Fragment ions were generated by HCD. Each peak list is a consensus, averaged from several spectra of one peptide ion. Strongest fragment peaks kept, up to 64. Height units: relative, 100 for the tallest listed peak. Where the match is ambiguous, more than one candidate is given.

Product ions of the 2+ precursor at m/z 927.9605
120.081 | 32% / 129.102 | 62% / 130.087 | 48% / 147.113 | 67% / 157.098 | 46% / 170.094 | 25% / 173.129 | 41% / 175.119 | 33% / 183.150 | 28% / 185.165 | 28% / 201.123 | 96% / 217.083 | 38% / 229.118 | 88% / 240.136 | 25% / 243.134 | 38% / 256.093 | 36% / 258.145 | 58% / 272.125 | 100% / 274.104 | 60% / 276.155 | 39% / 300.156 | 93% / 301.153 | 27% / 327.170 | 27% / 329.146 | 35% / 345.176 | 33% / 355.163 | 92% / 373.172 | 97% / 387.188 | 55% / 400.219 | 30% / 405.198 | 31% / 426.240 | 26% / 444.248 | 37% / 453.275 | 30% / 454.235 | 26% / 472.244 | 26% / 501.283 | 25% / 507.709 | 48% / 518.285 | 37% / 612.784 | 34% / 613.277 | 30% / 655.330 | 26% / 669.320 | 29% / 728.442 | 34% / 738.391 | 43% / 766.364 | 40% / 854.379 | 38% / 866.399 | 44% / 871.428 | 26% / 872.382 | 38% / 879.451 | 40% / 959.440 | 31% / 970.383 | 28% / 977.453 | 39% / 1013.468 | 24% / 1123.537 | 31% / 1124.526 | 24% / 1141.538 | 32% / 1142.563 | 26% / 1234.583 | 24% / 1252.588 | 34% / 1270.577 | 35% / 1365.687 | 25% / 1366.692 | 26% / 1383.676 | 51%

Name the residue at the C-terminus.
That is lysine (K).

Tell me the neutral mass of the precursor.
1853.906 Da, the result of (m/z minus 1.00728) times 2.

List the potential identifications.
VGDTVIEFDLPLLEEK with a potassium ion in place of a proton (+37.956 Da); the site is not settled
Probability correct: 0.99

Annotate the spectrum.
147.113 y1, 276.155 y2, 669.320 y5, 766.364 y6, 879.451 y7, 1141.538 y9, 1270.577 y10, 1383.676 y11, 157.098 b2, 272.125 b3, 373.172 b4, 472.244 b5, 130.087 y1-NH3, 258.145 y2-H2O, 977.453 y8-NH3, 1123.537 y9-H2O, 1124.526 y9-NH3, 1252.588 y10-H2O, 1365.687 y11-H2O, 1366.692 y11-NH3, 355.163 b4-H2O, 454.235 b5-H2O, 129.102 a2, 345.176 a4, 444.248 a5, 173.129 internal-TV-CO, 201.123 internal-TV, 217.083 internal-DT, 229.118 internal-DL, 243.134 internal-IE, 256.093 internal-GDT-H2O, 274.104 internal-GDT, 120.081 immonium F

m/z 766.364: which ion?
The peak at m/z 766.364 belongs to y6, i.e. the last 6 residues (PLLEEK), charge 1+.

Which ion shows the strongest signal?
The m/z 272.125 peak is b3, meaning the first 3 residues (VGD), charge 1+.

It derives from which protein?
PTS system glucose-specific EIIA component (crr, P69783), residues 116 to 131.

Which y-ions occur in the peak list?
y1, y2, y5, y6, y7, y9, y10 and y11.